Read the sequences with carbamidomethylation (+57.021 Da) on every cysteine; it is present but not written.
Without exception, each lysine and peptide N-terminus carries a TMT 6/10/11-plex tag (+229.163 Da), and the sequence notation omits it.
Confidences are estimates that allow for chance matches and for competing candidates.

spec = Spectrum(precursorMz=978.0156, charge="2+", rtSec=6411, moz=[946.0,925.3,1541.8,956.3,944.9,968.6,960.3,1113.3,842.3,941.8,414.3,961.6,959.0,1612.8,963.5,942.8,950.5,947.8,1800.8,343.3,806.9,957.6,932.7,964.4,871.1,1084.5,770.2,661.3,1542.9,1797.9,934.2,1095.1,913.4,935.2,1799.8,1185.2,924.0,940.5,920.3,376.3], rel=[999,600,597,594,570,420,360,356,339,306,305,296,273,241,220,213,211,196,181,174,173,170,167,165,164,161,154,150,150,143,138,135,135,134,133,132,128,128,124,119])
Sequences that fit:
  LAPSEDELTCFSK: secure
PTMs: only the fixed ones | Share of listed intensity explained: 26% | Protein match: Activating transcription factor 7-interacting protein 1 (ATF7IP, Q6VMQ6) | Protein positions: 442-454 | Organism: Homo sapiens
Peak labels:
343.3,b1
376.3,y1
414.3,b2
806.9,y12 2+
842.3,b6
968.6,prec-H2O 2+
1084.5,b8
1541.8,y11
1542.9,y11 isotope
1612.8,y12

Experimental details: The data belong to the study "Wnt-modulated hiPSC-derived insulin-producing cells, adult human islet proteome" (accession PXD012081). Sample from Homo sapiens. Sample details: run type: fraction series; material: hiPSC-derived pancreatic endocrine cells and adult pancreatic islets (mixed in TMT pool); extract: basic pH reversed-phase peptide fraction. For digestion, trypsin was used. Precursors were fragmented using CID; instrument: Orbitrap Fusion. Fragments were measured at unit resolution, so match them within 0.5 m/z.